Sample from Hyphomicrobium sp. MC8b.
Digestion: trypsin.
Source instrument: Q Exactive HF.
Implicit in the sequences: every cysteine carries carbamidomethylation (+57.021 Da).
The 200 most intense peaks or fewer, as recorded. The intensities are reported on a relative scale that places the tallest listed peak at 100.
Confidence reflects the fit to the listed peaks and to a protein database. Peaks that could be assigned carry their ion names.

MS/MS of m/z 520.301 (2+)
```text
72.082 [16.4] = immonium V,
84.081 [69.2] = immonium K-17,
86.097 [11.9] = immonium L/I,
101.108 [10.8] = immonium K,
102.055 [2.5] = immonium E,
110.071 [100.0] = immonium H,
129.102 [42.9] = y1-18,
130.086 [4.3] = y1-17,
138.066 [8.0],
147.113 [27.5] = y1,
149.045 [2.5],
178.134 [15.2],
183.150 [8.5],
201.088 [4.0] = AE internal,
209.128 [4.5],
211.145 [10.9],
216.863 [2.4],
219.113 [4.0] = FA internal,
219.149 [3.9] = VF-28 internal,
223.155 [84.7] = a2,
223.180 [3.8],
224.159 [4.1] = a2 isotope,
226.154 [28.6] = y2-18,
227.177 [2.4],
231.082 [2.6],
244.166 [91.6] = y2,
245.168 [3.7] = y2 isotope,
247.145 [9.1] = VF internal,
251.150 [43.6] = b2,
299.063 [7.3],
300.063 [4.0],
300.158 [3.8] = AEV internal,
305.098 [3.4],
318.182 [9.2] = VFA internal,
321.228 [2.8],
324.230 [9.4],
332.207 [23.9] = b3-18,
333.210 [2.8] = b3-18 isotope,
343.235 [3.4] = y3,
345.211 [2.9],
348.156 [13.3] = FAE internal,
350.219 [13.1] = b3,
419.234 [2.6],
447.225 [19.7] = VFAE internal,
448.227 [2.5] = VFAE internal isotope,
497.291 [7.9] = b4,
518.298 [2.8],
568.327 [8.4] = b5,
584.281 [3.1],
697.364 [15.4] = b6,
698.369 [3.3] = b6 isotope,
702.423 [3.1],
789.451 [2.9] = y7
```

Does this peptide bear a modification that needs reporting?
No modifications to list.

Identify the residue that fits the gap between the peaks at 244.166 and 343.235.
The spacing of 99.069 matches valine (V), whose residue mass is 99.068.

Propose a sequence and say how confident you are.
- HIVFAEVPK | confident, 99%

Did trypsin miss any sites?
None.

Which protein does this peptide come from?
3-methylmercaptopropionyl-CoA ligase (SAMN04488557_2622, A0A1I7NLV0, Hyphomicrobium facile), residues 515 to 523.

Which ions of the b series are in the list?
b2, b3, b4, b5 and b6.